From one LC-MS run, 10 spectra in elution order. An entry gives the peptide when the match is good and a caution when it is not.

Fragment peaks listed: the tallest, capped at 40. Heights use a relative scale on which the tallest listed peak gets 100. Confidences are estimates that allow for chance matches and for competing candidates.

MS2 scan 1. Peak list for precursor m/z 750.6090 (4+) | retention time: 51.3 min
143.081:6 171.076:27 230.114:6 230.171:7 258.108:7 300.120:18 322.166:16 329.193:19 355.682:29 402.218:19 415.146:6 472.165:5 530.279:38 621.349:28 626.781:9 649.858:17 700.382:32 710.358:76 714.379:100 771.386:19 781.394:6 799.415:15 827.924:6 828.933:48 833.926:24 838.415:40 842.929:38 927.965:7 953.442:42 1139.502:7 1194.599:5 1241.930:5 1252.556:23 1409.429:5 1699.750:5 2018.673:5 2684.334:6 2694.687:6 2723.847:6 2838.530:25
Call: [TMT6plex]-GDAGP[Oxidation]AGP[Oxidation]K[TMT6plex]GEP[Oxidation]GSP[Oxidation]GENGAP[Oxidation]GQM[Oxidation]GPR
Certainty: low
Alternatives: none in contention
Assigned peaks:
* 329.193 = y3
* 402.218 = b2
* 530.279 = b4
* 771.386 = b7
* 621.349 = b9²⁺
* 649.858 = b10²⁺
* 714.379 = b11²⁺
* 799.415 = b13²⁺
* 842.929 = b14²⁺
* 927.965 = b16²⁺
* 710.358 = y7-CH4SO
* 781.394 = y8-CH4SO
* 838.415 = y9-CH4SO
* 833.926 = b14-H2O²⁺
* 143.081 = GP[Oxidation]-CO internal
* 171.076 = GP[Oxidation] internal
* 258.108 = P[Oxidation]GS internal
* 300.120 = GEP[Oxidation] internal
* 230.171 = whole tag

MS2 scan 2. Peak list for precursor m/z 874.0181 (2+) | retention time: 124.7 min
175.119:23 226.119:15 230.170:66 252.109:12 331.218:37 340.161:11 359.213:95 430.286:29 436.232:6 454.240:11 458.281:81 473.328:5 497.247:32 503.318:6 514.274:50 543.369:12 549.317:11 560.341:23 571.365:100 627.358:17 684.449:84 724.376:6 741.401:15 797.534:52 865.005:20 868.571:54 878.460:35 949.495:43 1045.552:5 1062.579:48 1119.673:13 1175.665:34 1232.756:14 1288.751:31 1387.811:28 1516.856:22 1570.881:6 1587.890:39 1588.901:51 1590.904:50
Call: [TMT6plex]-EVLLLAHNLPQNR isolated at M+1
Certainty: very high
Alternatives: none in contention
Assigned peaks:
* 175.119 = y1
* 514.274 = y4
* 627.358 = y5
* 741.401 = y6
* 878.460 = y7
* 949.495 = y8
* 1062.579 = y9
* 1175.665 = y10
* 1288.751 = y11
* 1387.811 = y12
* 359.213 = b1
* 458.281 = b2
* 571.365 = b3
* 684.449 = b4
* 797.534 = b5
* 868.571 = b6
* 503.318 = b7²⁺
* 1119.673 = b8
* 560.341 = b8²⁺
* 1232.756 = b9
* 497.247 = y4-NH3
* 724.376 = y6-NH3
* 1045.552 = y9-NH3
* 331.218 = a1
* 430.286 = a2
* 543.369 = a3
* 865.005 = prec-NH3²⁺
* 226.119 = PQ internal
* 252.109 = HN internal
* 340.161 = PQN internal
* 436.232 = LAHN internal
* 230.170 = whole tag

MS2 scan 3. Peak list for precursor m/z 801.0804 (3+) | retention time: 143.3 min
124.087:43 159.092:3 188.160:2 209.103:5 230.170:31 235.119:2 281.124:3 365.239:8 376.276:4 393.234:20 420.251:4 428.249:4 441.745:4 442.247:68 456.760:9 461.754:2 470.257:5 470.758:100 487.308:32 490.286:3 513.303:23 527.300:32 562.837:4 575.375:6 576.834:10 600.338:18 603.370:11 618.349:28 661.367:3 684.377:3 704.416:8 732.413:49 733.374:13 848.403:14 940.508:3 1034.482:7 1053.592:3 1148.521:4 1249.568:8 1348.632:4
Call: [TMT6plex]-YPIEHGIITNWDDME[Dehydrated]K[TMT6plex]
Certainty: high
Alternatives: none in contention
Assigned peaks:
* 376.276 = y1
* 487.308 = y2
* 618.349 = y3
* 733.374 = y4
* 848.403 = y5
* 1034.482 = y6
* 1148.521 = y7
* 1249.568 = y8
* 393.234 = b1
* 490.286 = b2
* 603.370 = b3
* 732.413 = b4
* 576.834 = b8²⁺
* 684.377 = b10²⁺
* 600.338 = y3-H2O
* 365.239 = a1
* 575.375 = a3
* 704.416 = a4
* 159.092 = imm W
* 230.170 = whole tag

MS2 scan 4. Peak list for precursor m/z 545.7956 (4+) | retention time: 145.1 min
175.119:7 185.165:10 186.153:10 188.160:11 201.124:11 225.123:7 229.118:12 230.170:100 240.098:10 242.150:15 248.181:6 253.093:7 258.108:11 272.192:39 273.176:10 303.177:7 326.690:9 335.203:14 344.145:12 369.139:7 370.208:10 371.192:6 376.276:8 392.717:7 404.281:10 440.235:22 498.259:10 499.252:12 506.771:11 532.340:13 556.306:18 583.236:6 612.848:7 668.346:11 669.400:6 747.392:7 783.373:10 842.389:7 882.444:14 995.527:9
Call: [TMT6plex]-LQQELDDLLVDLDHQR isolated at M+1
Certainty: very high
Alternatives: none in contention
Assigned peaks:
* 175.119 = y1
* 303.177 = y2
* 440.235 = y3
* 668.346 = y5
* 783.373 = y6
* 882.444 = y7
* 995.527 = y8
* 370.208 = y9³⁺
* 230.170 = whole tag

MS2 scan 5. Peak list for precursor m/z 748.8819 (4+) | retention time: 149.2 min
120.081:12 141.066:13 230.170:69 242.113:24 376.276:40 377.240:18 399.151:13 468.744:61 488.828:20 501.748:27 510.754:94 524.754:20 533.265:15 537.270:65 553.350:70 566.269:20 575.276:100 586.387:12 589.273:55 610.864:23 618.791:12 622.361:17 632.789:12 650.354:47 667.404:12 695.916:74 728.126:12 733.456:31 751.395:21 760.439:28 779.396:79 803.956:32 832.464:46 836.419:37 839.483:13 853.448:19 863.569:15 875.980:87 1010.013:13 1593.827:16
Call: [TMT6plex]-FC[Carbamidomethyl]LEGM[Oxidation]EESGSEGLDELIFARK[TMT6plex] isolated at M+1
Certainty: high
Alternatives: none in contention
Assigned peaks:
* 376.276 = y1
* 863.569 = y5
* 488.828 = y6²⁺
* 553.350 = y7²⁺
* 610.864 = y8²⁺
* 667.404 = y9²⁺
* 695.916 = y10²⁺
* 760.439 = y11²⁺
* 803.956 = y12²⁺
* 832.464 = y13²⁺
* 875.980 = y14²⁺
* 377.240 = b1
* 537.270 = b2
* 650.354 = b3
* 779.396 = b4
* 836.419 = b5
* 586.387 = y3-NH3
* 733.456 = y4-NH3
* 622.361 = a3
* 120.081 = imm F
* 230.170 = whole tag

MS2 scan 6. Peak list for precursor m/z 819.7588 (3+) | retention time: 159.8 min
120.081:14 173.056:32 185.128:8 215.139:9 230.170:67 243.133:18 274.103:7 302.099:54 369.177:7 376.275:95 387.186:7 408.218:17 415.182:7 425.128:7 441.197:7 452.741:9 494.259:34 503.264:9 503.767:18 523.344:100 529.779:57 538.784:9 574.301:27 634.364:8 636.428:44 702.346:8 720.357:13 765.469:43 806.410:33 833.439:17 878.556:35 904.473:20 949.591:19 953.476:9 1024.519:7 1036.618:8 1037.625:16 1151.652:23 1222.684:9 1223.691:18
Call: [TMT6plex]-SC[Carbamidomethyl]GVSLATAAAAAAAFGDEEK[TMT6plex] isolated at M+2
Certainty: high
Alternatives: none in contention
Assigned peaks:
* 376.275 = y1
* 634.364 = y3
* 806.410 = y5
* 953.476 = y6
* 1024.519 = y7
* 720.357 = b5
* 833.439 = b6
* 904.473 = b7
* 702.346 = b5-H2O
* 302.099 = GDE internal
* 120.081 = imm F
* 230.170 = whole tag

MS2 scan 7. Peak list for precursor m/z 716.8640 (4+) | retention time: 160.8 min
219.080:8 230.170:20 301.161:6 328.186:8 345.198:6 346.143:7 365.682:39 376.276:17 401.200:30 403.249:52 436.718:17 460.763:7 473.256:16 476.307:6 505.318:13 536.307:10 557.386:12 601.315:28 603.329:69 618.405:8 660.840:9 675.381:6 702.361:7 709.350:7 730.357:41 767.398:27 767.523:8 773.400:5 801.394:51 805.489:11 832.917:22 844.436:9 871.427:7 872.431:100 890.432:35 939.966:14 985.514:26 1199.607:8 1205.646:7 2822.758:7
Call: [TMT6plex]-DQQEAALVDMVNDGVEDLRC[Carbamidomethyl]K[TMT6plex] isolated at M+1
Certainty: very high
Alternatives: none in contention
Assigned peaks:
* 376.276 = y1
* 536.307 = y2
* 805.489 = y4
* 403.249 = y4²⁺
* 460.763 = y5²⁺
* 1205.646 = y8
* 603.329 = y8²⁺
* 660.840 = y9²⁺
* 767.398 = y11²⁺
* 832.917 = y12²⁺
* 890.432 = y13²⁺
* 939.966 = y14²⁺
* 345.198 = b1
* 473.256 = b2
* 601.315 = b3
* 730.357 = b4
* 801.394 = b5
* 872.431 = b6
* 985.514 = b7
* 1199.607 = b9
* 675.381 = y3-NH3
* 709.350 = y10-NH3²⁺
* 702.361 = a4
* 773.400 = a5
* 844.436 = a6
* 328.186 = LVD internal
* 346.143 = VDM internal
* 230.170 = whole tag

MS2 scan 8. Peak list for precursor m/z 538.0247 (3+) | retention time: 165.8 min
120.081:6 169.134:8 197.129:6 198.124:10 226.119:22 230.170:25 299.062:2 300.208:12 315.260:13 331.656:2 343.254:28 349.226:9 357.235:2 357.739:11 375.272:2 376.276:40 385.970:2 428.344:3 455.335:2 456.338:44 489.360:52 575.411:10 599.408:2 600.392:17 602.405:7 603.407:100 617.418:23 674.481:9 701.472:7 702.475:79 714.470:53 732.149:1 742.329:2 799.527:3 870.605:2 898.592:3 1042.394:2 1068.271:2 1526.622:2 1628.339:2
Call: [TMT6plex]-IIFVPVPQLK[TMT6plex]
Certainty: very high
Alternatives: none in contention
Assigned peaks:
* 376.276 = y1
* 489.360 = y2
* 617.418 = y3
* 714.470 = y4
* 357.739 = y4²⁺
* 343.254 = b1
* 456.338 = b2
* 603.407 = b3
* 702.475 = b4
* 799.527 = b5
* 898.592 = b6
* 599.408 = y3-H2O
* 600.392 = y3-NH3
* 349.226 = y4-NH3²⁺
* 315.260 = a1
* 428.344 = a2
* 575.411 = a3
* 674.481 = a4
* 870.605 = a6
* 169.134 = VP-CO internal
* 197.129 = VP internal
* 198.124 = PQ-CO internal
* 226.119 = PQ internal
* 120.081 = imm F
* 230.170 = whole tag

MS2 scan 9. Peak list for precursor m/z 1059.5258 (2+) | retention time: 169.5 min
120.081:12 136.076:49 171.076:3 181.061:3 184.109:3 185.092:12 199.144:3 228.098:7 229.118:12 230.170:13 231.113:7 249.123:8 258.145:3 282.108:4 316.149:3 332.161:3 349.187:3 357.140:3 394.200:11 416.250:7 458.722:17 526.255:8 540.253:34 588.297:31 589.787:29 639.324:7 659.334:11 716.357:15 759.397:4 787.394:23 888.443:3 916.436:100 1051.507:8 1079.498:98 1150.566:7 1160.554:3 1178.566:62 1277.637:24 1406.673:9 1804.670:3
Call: [TMT6plex]-WGDAGAEYVVESTGVFTT
Certainty: high
Alternatives: none in contention
Assigned peaks:
* 416.250 = b1
* 588.297 = b3
* 659.334 = b4
* 716.357 = b5
* 787.394 = b6
* 916.436 = b7
* 1079.498 = b8
* 1178.566 = b9
* 1277.637 = b10
* 1406.673 = b11
* 1160.554 = b9-H2O
* 759.397 = a6
* 888.443 = a7
* 1051.507 = a8
* 1150.566 = a9
* 199.144 = VV internal
* 229.118 = VE internal
* 231.113 = FT-H2O internal
* 249.123 = FT internal
* 258.145 = TGV internal
* 316.149 = VES internal
* 120.081 = imm F
* 136.076 = imm Y
* 230.170 = whole tag

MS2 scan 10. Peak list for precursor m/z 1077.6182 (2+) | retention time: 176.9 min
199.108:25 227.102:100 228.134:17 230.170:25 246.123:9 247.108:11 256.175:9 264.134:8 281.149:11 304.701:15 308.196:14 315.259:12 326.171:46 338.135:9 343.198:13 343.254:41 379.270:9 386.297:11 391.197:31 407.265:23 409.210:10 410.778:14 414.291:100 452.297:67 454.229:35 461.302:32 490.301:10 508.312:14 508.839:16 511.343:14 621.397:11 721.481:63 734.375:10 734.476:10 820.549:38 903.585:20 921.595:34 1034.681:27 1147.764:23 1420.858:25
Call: [TMT6plex]-LAPPLVTLLSGEPEVQYV
Certainty: very high
Alternatives: none in contention
Assigned peaks:
* 281.149 = y2
* 409.210 = y3
* 734.375 = y6
* 343.254 = b1
* 414.291 = b2
* 511.343 = b3
* 721.481 = b5
* 820.549 = b6
* 921.595 = b7
* 1034.681 = b8
* 1147.764 = b9
* 1420.858 = b12
* 391.197 = y3-H2O
* 903.585 = b7-H2O
* 315.259 = a1
* 386.297 = a2
* 199.108 = EP-CO internal
* 227.102 = EP internal
* 228.134 = VQ internal
* 308.196 = PPL internal
* 326.171 = PEV internal
* 407.265 = PPLV internal
* 454.229 = PEVQ internal
* 508.312 = PPLVT internal
* 621.397 = PPLVTL internal
* 230.170 = whole tag

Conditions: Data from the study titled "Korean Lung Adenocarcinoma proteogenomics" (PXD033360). The sample originates from Homo sapiens. Recorded for this sample: material: lung tissue; clinical group: never-smoker lung adenocarcinoma without EGFR or ALK alteration; extract: tryptic peptides, high-pH reversed-phase fraction, global proteome; fraction: 12. The protein sample was treated with trypsin for digestion. The instrument was Q Exactive, and the fragmentation method was HCD.